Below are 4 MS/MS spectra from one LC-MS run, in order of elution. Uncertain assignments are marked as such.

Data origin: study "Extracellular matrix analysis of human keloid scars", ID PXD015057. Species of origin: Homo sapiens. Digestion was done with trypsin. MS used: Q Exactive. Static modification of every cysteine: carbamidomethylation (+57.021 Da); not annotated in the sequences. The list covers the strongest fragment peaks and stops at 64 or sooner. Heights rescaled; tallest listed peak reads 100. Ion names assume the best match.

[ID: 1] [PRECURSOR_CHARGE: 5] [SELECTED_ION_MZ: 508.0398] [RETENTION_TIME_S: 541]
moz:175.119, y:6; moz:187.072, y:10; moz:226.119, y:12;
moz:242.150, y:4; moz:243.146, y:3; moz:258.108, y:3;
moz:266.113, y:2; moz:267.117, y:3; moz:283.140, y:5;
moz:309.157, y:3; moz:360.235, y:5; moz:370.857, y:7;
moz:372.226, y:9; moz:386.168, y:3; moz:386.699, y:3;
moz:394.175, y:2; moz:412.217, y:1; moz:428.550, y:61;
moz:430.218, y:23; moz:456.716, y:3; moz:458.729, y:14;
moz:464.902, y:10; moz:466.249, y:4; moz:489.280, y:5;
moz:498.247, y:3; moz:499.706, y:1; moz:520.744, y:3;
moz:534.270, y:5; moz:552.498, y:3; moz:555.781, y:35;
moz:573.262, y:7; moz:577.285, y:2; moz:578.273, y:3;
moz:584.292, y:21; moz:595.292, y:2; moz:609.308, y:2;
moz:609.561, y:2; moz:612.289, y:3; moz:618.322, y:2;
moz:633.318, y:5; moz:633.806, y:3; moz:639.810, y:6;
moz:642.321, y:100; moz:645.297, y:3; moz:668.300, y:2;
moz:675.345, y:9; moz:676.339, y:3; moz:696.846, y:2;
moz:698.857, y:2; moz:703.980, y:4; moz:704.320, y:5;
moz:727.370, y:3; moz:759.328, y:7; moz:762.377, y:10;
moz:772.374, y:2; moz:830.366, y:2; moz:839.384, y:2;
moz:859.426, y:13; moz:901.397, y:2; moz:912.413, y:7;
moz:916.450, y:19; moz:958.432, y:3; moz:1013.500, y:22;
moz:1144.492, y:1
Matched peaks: 175.12 y1, 187.07 b2, 226.12 int(PQ), 243.15 int(NK), 258.11 int(P[Oxidation]GS), 283.14 int(GPQ), 309.16 int(GPPG), 360.24 y3, 370.86 y11^3, 386.17 int(P[Oxidation]GSAG), 430.22 y8^2, 458.73 y9^2, 464.90 y14^3, 489.28 y4, 498.25 y10-18^2, 534.27 int(PQGPPG), 555.78 y11^2, 573.26 b6, 584.29 y12^2, 618.32 y5, 639.81 y13-17^2, 675.35 y6, 696.85 y14^2, 759.33 b8, 762.38 y7, 830.37 b19-18^2, 839.38 b19^2, 859.43 y8, 916.45 y9, 1013.50 y10, 1144.49 b13
Candidate: GESGNKGEP[Oxidation]GSAGPQGPPGPSGEEGKR (confidence 70%)

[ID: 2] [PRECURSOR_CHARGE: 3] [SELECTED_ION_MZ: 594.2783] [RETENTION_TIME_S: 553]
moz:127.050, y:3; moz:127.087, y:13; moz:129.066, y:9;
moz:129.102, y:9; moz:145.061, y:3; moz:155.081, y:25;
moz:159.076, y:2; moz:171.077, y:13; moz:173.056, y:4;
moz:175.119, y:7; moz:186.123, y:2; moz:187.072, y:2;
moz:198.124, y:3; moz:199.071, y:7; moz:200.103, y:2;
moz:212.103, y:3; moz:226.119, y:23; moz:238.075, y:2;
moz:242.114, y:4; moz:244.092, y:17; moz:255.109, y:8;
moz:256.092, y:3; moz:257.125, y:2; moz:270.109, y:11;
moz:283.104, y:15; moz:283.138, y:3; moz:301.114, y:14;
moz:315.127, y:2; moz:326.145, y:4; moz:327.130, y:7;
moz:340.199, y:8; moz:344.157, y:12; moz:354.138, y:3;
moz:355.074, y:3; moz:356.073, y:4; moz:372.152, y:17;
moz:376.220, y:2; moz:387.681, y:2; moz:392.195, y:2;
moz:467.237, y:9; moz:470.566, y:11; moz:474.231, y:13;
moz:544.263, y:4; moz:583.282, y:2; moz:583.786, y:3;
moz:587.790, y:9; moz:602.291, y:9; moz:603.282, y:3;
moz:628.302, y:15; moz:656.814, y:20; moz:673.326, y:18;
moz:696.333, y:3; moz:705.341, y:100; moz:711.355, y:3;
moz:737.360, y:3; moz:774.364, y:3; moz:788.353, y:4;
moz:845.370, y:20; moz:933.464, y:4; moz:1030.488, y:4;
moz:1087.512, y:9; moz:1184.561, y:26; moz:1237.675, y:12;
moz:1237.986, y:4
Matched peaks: 127.09 int(PG-28), 129.07 int(AG), 145.06 a2, 155.08 int(PG), 159.08 int(DA-28), 171.08 int(P[Oxidation]G), 173.06 b2, 175.12 y1, 186.12 int(GK), 187.07 int(DA), 200.10 int(AGA), 212.10 int(PGG), 226.12 int(GAP), 242.11 int(GAP[Oxidation]), 244.09 b3, 283.10 b4-18, 283.14 int(GAPG), 301.11 b4, 315.13 int(DAGA), 340.20 int(PGGK), 344.16 y3-17, 354.14 b5-18, 372.15 b5, 474.23 y4, 544.26 y12^2, 583.79 y13-18^2, 602.29 y6, 628.30 y14^2, 656.81 y15^2, 673.33 y7, 696.33 y16-18^2, 705.34 y16^2, 788.35 y8, 845.37 y9, 1030.49 y11, 1087.51 y12, 1184.56 y13
Candidate: GDAGAPGAPGGKGDAGAP[Oxidation]GER (confidence 75%)

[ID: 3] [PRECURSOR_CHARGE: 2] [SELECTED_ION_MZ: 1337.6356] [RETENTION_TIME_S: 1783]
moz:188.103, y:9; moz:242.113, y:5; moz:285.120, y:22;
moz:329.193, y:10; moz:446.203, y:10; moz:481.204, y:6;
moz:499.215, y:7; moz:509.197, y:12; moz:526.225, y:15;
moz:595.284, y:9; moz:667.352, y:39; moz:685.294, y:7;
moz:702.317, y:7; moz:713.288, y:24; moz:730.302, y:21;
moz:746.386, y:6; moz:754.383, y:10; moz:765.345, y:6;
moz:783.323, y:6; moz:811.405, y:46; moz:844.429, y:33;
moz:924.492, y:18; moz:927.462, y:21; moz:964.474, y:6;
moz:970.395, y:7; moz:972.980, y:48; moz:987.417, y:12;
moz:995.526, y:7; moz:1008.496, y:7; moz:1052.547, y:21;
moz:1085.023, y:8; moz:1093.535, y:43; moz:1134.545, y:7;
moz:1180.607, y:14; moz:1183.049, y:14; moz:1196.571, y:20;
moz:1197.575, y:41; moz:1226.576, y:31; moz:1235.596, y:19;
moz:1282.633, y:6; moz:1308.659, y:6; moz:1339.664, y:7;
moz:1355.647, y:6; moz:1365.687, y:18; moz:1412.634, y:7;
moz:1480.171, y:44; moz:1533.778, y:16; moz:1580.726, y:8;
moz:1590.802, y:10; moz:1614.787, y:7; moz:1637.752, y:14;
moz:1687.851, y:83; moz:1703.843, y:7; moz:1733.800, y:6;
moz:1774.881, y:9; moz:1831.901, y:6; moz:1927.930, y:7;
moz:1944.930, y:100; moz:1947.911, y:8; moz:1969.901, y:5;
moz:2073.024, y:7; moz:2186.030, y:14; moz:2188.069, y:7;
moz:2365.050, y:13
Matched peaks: 242.11 int(P[Oxidation]GA), 285.12 int(P[Oxidation]GN), 329.19 y3, 499.22 int(P[Oxidation]GAP[Oxidation]GS), 526.23 int(P[Oxidation]GNP[Oxidation]GA), 667.35 y7, 713.29 b8-17, 754.38 y8, 811.41 y9, 844.43 y19^2, 924.49 y10, 964.47 y22-17^2, 970.40 b11-17, 972.98 y22^2, 987.42 b11, 995.53 y11, 1008.50 y23^2, 1052.55 y12, 1085.02 y25-17^2, 1093.54 y25^2, 1180.61 y13, 1226.58 y28-18^2, 1235.60 y28^2, 1308.66 y14, 1365.69 y15, 1533.78 y17, 1590.80 y18, 1687.85 y19, 1774.88 y20, 1831.90 y21, 1927.93 y22-17, 2073.02 y24
Candidate: GFP[Oxidation]GNP[Oxidation]GAP[Oxidation]GSPGPAGQQGAIGSP[Oxidation]GPAGPR (confidence 65%)

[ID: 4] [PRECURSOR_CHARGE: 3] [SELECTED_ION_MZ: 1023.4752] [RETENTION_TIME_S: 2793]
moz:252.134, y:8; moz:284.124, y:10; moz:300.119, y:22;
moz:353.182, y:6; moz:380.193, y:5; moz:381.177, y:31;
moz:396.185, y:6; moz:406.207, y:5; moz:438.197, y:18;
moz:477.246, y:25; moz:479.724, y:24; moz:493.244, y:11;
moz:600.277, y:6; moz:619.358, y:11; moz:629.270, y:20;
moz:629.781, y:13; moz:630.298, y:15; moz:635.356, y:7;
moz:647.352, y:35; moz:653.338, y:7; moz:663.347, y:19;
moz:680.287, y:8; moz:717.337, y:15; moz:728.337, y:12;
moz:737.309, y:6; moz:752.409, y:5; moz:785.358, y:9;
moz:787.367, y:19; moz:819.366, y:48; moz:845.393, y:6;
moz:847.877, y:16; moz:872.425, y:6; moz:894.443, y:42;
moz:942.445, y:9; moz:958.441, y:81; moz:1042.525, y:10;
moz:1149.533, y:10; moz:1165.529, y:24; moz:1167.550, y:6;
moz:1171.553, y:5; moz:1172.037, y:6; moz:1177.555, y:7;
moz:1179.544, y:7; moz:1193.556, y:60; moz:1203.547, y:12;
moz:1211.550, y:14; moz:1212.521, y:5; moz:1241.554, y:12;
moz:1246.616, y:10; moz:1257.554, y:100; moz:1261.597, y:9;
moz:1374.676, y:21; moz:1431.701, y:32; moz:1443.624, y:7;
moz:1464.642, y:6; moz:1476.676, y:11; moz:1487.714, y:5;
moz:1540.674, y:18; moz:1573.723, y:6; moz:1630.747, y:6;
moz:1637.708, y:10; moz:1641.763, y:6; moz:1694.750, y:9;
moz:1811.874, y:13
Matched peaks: 252.13 int(GPP), 284.12 int(PGE), 300.12 int(GEP[Oxidation]), 380.19 int(PGPQ), 381.18 int(PPGE), 477.25 int(PPGAPG), 479.72 y10^2, 493.24 int(P[Oxidation]GPPGA), 629.27 y13^2, 630.30 y6, 635.36 a8, 663.35 b8, 717.34 y7, 819.37 y17^2, 845.39 y9, 847.88 y18^2, 958.44 y10, 1042.53 b12, 1203.55 y25^2, 1246.62 b14, 1257.55 y13, 1374.68 b15, 1431.70 b16, 1443.62 y15, 1540.67 y16, 1637.71 y17, 1694.75 y18, 1811.87 b20
Candidate: GLP[Oxidation]GPPGAPGPQGFQGPPGEP[Oxidation]GEP[Oxidation]GASGP[Oxidation]MGPR (confidence 10%) / GLPGPP[Oxidation]GAPGPQGFQGPPGEP[Oxidation]GEP[Oxidation]GASGP[Oxidation]MGPR (confidence 10%) / GLPGPPGAP[Oxidation]GPQGFQGPPGEP[Oxidation]GEP[Oxidation]GASGPM[Oxidation]GPR (confidence 5%) / GLPGPPGAP[Oxidation]GPQGFQGPPGEP[Oxidation]GEP[Oxidation]GASGP[Oxidation]MGPR (confidence 5%)